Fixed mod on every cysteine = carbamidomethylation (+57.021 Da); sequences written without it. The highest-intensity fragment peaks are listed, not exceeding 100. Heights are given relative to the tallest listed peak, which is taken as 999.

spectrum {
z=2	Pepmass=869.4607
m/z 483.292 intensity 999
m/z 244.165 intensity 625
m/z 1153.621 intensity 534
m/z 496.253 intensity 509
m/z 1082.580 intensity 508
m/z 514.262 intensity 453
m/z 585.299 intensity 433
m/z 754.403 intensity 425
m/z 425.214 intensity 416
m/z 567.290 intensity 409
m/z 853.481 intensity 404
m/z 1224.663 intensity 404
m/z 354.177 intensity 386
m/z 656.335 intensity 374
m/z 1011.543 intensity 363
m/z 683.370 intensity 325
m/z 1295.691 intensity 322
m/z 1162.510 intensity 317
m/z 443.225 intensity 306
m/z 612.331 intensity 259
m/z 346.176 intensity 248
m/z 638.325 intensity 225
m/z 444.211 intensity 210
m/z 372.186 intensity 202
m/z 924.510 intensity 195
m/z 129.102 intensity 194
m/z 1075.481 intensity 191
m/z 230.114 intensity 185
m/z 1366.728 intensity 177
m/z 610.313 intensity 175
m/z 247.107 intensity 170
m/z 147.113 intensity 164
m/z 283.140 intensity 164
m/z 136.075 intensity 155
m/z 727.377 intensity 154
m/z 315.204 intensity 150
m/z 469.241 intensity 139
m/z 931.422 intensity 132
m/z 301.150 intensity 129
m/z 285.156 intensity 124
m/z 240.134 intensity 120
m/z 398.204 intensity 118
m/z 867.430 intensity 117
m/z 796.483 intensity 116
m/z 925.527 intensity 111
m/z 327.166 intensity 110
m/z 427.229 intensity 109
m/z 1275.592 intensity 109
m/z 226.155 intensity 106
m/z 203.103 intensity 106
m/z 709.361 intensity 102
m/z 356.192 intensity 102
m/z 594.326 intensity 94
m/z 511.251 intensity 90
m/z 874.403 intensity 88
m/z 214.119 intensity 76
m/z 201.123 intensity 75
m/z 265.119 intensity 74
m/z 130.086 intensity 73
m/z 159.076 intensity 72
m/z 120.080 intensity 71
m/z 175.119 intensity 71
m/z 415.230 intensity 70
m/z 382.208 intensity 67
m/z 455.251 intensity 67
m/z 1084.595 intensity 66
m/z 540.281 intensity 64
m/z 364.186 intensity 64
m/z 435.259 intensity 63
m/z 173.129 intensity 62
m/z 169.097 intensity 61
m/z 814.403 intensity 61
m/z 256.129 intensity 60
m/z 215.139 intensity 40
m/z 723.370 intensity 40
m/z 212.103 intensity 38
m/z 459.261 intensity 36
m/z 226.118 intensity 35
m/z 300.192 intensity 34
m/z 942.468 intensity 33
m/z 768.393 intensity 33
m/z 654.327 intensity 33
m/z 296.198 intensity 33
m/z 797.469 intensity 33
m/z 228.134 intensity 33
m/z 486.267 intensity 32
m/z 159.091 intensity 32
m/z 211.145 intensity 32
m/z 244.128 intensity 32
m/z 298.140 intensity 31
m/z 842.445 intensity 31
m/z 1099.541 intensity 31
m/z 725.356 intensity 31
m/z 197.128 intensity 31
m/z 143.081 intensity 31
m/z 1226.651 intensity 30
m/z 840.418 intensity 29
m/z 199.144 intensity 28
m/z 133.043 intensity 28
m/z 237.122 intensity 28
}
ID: SAAAAAAAAASAVAAEPAAPK (confidence 0.99)
Calculated mass: 1736.9057 Da | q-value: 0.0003 | Source protein: Small ribosomal subunit protein uS5 (NEMVEDRAFT_v1g178799, A7RJJ7) | Residues: 266-286 | Residues whose order the peaks leave open: S1-A2, P17-A18
Peaks accounted for:
- y5, 483.292
- y2, 244.165
- y13, 1153.621
- b7-H2O, 496.253
- y12, 1082.580
- b7, 514.262
- b8, 585.299
- y8, 754.403
- b6-H2O, 425.214
- b8-H2O, 567.290
- y9, 853.481
- y14, 1224.663
- b5-H2O, 354.177
- b9, 656.335
- y11, 1011.543
- y7, 683.370
- y15, 1295.691
- b6, 443.225
- y6, 612.331
- b9-H2O, 638.325
- b5, 372.186
- y10, 924.510
- y1-H2O, 129.102
- b3, 230.114
- y16, 1366.728
- y1, 147.113
- b4-H2O, 283.140
- b10, 727.377
- y3, 315.204
- b4, 301.150
- int(AAAA), 285.156
- int(PAA), 240.134
- b12-H2O, 867.430
- y2-H2O, 226.155
- b10-H2O, 709.361
- y6-H2O, 594.326
- int(AAA), 214.119
- y1-NH3, 130.086
- b2, 159.076
- a6, 415.230
- int(PA), 169.097
- b11, 814.403
- b3-H2O, 212.103
- a7, 486.267
- int(AEP), 298.140
- int(AA), 143.081

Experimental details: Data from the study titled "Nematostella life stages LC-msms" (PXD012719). Organism(s): Nematostella vectensis. The proteins underwent trypsin digestion. Run on Q Exactive. Fragment m/z values are singly charged equivalents where a charge could be assigned, and as recorded otherwise.